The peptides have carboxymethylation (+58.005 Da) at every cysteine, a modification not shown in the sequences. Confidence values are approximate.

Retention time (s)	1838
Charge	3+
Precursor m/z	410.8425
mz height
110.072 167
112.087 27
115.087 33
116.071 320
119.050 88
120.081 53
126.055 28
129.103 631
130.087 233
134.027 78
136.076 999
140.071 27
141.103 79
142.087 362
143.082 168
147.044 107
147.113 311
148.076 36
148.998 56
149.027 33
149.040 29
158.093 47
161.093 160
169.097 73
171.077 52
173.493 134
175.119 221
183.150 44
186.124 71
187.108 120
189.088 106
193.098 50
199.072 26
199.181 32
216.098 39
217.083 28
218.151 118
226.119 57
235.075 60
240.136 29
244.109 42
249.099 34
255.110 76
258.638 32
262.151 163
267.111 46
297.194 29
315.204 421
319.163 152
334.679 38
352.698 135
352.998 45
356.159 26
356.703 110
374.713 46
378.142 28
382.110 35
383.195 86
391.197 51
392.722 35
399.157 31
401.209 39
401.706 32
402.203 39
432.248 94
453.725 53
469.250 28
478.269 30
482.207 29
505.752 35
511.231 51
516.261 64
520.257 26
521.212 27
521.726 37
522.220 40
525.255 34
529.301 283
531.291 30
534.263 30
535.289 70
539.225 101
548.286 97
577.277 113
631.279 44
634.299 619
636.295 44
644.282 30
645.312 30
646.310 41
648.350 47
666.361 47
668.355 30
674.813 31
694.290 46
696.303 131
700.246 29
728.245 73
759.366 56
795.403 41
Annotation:
147.113	y_1
218.151	y_2
315.204	y_3
478.269	y_4
535.289	y_5
696.303	y_6
521.726	y_9++
189.088	b_2
129.103	y_1-H2O
130.087	y_1-NH3
297.194	y_3-H2O
171.077	b_2-H2O
161.093	a_2
382.110	int. CGY
136.076	immonium Y
Shortlist:
1. STCGKCGYPAK (99%)
Modifications: only the fixed ones | Monoisotopic mass: 1229.5057 Da | Backbone bonds with an ion: 7 of 10 | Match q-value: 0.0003 | From protein: Large ribosomal subunit protein eL37 (RPL37, P61927) | Location: 32-42 | Protein's organism: Homo sapiens | Measured neutral mass: 1229.506 Da
Likely co-fragmented peptide: YGSQEHPIGDK (3+, m/z 410.86): y_3 319.163, y_4 432.248, y_5 529.301, y_6 666.361, y_7 795.403

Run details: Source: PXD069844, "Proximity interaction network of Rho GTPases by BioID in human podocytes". Sampled organism(s): Homo sapiens. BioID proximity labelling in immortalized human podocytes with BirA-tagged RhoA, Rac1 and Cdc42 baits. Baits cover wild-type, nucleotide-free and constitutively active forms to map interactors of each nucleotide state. Recorded for this sample: material: immortalized podocytes, streptavidin pulldown; treatment: BioID bait Rac1; genotype: wild type. Protease for the digest: trypsin. Note that the instrument was Orbitrap Fusion.